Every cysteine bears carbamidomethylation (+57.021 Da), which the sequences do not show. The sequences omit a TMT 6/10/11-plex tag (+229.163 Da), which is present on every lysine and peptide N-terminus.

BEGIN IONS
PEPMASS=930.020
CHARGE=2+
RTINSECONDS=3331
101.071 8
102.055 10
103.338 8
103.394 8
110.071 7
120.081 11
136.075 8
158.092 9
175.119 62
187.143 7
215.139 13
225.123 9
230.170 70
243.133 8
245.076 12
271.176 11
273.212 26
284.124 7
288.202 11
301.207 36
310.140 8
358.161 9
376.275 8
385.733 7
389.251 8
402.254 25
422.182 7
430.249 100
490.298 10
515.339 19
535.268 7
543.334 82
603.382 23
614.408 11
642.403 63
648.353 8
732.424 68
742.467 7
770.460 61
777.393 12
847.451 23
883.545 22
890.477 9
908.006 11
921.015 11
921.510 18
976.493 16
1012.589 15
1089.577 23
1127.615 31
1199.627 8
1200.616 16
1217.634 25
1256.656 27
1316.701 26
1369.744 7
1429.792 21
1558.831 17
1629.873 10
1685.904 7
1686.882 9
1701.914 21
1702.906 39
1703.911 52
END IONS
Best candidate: AELVQLEDEITTLR
ID confidence: confident
Chemical formula: C78[13C]4H140N19[15N]O28; Share of listed intensity explained: 80%; Cleavages seen: 13 of 13; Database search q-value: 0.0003; Protein match: Tumor protein D53 (TPD52L1, Q16890); Species: Homo sapiens; Precursor neutral mass: 1858.025 Da; Order not shown by the fragments: none
Peaks accounted for: [(175.119, "y1"), (288.202, "y2"), (389.251, "y3"), (490.298, "y4"), (603.382, "y5"), (732.424, "y6"), (847.451, "y7"), (976.493, "y8"), (1089.577, "y9"), (1217.634, "y10"), (1316.701, "y11"), (1429.792, "y12"), (1558.831, "y13"), (301.207, "b1"), (430.249, "b2"), (543.334, "b3"), (642.403, "b4"), (770.460, "b5"), (883.545, "b6"), (1012.589, "b7"), (1127.615, "b8"), (1256.656, "b9"), (1369.744, "b10"), (158.092, "y1-NH3"), (271.176, "y2-NH3"), (1199.627, "y10-H2O"), (1200.616, "y10-NH3"), (273.212, "a1"), (402.254, "a2"), (515.339, "a3"), (614.408, "a4"), (742.467, "a5"), (921.015, "prec-H2O++"), (921.510, "prec-NH3++"), (187.143, "int IT-CO"), (215.139, "int IT"), (225.123, "int EL-H2O"), (243.133, "int EL"), (245.076, "int ED"), (358.161, "int LED"), (101.071, "imm. Q"), (102.055, "imm. E"), (230.170, "tag ion")]

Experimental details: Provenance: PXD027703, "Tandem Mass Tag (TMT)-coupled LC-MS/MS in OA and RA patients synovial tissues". The sample comes from Homo sapiens. Synovial tissue lysed in SDT buffer (SDS, Tris, DTT), trypsin digestion, TMT labelling, high pH reversed-phase fractionation into fractions, LC-MS/MS on Q Exactive. Sample conditions: run type: fraction series; material: synovial tissue; mixed groups: rheumatoid arthritis pools and osteoarthritis pools; extract: high pH reversed-phase peptide fraction. Digested with trypsin. Instrument = Q Exactive; fragmentation = HCD.